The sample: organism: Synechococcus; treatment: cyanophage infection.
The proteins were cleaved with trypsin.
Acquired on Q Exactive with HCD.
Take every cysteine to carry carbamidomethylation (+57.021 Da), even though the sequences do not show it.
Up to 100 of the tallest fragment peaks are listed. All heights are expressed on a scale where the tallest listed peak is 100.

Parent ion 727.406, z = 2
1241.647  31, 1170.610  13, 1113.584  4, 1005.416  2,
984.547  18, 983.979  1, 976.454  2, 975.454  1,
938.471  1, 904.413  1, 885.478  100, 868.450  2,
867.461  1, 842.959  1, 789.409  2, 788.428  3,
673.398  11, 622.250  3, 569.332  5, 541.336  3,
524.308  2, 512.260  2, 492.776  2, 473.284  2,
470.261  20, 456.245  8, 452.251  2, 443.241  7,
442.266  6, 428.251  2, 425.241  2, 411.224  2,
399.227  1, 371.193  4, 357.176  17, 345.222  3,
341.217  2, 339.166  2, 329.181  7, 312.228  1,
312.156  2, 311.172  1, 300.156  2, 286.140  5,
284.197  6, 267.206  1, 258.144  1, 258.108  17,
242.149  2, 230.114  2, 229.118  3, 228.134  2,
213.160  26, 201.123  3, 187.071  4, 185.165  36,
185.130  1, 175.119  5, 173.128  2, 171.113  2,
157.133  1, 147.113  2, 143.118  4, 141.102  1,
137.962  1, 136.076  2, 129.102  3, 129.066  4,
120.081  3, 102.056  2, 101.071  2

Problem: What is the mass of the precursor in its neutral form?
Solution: The m/z less the proton mass (1.00728), all multiplied by 2, is 1452.797 Da.

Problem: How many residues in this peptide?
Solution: A total of 14 residues.

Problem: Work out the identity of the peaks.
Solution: 175.119 [y1+ +R], 345.222 [y3+ +GL], 473.284 [y4+ +Q], 673.398 [y6+ +SL], 788.428 [y7+ +D], 885.478 [y8+ +P], 443.241 [y8++], 984.547 [y9+ +V], 492.776 [y9++], 1113.584 [y10+ +E], 1170.610 [y11+ +G], 1241.647 [y12+ +A], 213.160 [b2+ +IV], 284.197 [b3+ +A], 341.217 [b4+ +G], 470.261 [b5+ +E], 569.332 [b6+ +V], 867.461 [y8-H2O+], 452.251 [b5-H2O+], 185.165 [a2+], 442.266 [a5+], 541.336 [a6+], 129.066 [AG internal], 143.118 [VA-CO internal], 171.113 [VA internal], 173.128 [SL-CO internal], 187.071 [GE internal], 201.123 [SL internal], 228.134 [VAG internal], 229.118 [EV internal], 242.149 [LQ internal], 258.108 [AGE internal], 286.140 [GEV internal], 311.172 [SLQ-H2O internal], 312.156 [VPD internal], 329.181 [SLQ internal], 357.176 [VAGE internal], 101.071 [imm Q], 102.056 [imm E]

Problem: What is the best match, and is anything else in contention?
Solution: IVAGEVPDSLQGLR
Confidence in the match: 99%
Also possible: none

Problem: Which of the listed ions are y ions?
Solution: y1, y3, y4, y6, y7, y8, y9, y10, y11 and y12.

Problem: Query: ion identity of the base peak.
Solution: m/z 885.478 is identified as y8+, representing the last 8 residues (PDSLQGLR), charge 1+.

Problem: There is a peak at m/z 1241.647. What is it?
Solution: Peak m/z 1241.647 -> y12+: the last 12 residues (AGEVPDSLQGLR), charge 1+.